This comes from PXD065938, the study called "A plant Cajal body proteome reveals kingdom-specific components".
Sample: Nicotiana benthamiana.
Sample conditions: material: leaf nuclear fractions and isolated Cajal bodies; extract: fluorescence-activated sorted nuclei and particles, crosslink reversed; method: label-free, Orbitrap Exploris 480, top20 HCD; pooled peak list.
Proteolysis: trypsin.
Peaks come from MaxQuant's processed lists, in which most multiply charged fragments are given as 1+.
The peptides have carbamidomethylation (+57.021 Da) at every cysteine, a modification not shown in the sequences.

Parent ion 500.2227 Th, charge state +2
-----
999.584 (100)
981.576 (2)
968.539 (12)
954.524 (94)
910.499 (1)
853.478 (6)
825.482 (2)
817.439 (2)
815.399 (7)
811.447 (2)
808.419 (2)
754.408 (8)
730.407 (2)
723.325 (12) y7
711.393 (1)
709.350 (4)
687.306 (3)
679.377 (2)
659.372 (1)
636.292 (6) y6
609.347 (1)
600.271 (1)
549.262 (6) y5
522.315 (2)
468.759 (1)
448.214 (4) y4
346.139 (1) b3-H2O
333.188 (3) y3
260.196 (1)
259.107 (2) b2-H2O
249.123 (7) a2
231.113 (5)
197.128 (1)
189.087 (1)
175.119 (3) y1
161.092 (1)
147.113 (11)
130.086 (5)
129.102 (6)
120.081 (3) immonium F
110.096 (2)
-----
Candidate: EFSSTDSAR 0.90
Modifications: none | Mass error: +0.3 ppm | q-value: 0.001 | Order not shown by the fragments: E1-F2, S7-A8